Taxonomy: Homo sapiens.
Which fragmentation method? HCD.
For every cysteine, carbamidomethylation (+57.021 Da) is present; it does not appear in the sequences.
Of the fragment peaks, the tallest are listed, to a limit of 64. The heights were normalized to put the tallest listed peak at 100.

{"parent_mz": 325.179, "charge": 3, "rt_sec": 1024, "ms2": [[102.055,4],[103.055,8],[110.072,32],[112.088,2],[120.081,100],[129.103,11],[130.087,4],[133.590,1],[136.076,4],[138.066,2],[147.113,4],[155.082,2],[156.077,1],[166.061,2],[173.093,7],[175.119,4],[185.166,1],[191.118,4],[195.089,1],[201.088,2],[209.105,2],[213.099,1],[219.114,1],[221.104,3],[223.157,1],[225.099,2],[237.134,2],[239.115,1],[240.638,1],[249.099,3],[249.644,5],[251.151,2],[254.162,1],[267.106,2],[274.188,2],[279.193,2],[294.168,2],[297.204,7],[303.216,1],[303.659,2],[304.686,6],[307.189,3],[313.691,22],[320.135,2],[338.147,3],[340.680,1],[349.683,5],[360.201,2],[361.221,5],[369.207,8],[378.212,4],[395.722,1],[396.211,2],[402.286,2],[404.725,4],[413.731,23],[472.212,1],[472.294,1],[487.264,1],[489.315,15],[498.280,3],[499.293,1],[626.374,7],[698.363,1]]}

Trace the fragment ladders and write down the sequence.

The precursor's neutral mass is 972.515 Da, given m/z 325.179 and charge 3+.

y ladder, read from the C-terminal end, beginning with water plus a proton (19.018):
y1 147.113: +128.095 = K
y2 303.216: +156.103 = R
y3 402.286: +99.070 = V
y4 489.315: +87.029 = S
y5 626.374: +137.059 = H
MH+ exceeds the last y ion by 347.15, corresponding to a gap that this step does not resolve

These steps get as far as [gap 347.15]HSVRK, leaving the gaps open.

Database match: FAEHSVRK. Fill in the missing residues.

Gap 347.15 -> FAE (347.148)
Total: 972.514 Da calculated, 972.515 Da from the precursor.

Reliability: secure
Fragment annotation: 102.055: E immonium, 110.072: H immonium, 112.088: R-NH3 immonium, 120.081: F immonium, 129.103: y1-H2O, 130.087: y1-NH3, 147.113: y1, 173.093: int(AE-CO), 191.118: a2, 201.088: int(AE), 219.114: b2, 225.099: int(HS), 303.216: y2, 304.686: y5-H2O++, 313.691: y5++, 320.135: int(AEH-H2O), 338.147: int(AEH), 369.207: y6-H2O++, 378.212: y6++, 402.286: y3, 404.725: y7-H2O++, 413.731: y7++, 487.264: parent++, 489.315: y4, 626.374: y5